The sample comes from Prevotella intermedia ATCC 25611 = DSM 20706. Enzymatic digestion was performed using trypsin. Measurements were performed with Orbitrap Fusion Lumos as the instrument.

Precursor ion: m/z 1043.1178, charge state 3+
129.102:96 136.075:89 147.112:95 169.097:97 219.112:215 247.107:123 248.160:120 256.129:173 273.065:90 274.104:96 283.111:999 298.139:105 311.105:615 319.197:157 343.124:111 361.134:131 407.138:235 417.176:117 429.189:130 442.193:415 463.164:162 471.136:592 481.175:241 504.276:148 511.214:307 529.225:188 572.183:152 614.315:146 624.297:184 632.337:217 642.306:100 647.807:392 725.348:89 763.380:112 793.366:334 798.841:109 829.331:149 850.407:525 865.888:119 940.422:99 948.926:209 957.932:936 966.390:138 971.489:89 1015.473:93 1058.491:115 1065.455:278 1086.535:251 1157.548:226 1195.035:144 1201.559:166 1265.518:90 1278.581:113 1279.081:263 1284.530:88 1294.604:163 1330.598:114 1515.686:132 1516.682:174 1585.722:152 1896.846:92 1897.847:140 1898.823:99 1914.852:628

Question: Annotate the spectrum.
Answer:
147.112 → y1
248.160 → y2
319.197 → y3
504.276 → y5
632.337 → y7
763.380 → y8
850.407 → y9
1086.535 → y11
1201.559 → y12
1330.598 → y13
1515.686 → y15
865.888 → y17^2
1914.852 → y19
957.932 → y19^2
1278.581 → y26^2
311.105 → b2
471.136 → b3
572.183 → b4
129.102 → y1-18
1896.846 → y19-18
1897.847 → y19-17
948.926 → y19-18^2
247.107 → b2-64
407.138 → b3-64
283.111 → a2
169.097 → int(PA)
256.129 → int(PAS)
274.104 → int(SAD)
361.134 → int(SADS)
442.193 → int(PASAD)
529.225 → int(PASADS)
136.075 → immonium Y
1279.081 → y26^2 iso1
1516.682 → y15 iso1

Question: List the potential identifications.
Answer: {"M(+15.99)YC(+57.02)TPASADSIPSSQGQEDHVSMGANAATK": "99%"}

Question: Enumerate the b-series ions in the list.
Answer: b2, b3 and b4.

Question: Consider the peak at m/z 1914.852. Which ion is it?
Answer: That's y19 at m/z 1914.852, in other words the last 19 residues (PSSQGQEDHVSMGANAATK), charge 1+.

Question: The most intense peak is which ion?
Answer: The ion a2 accounts for m/z 283.111: the first 2 residues (MY), charge 1+, minus CO.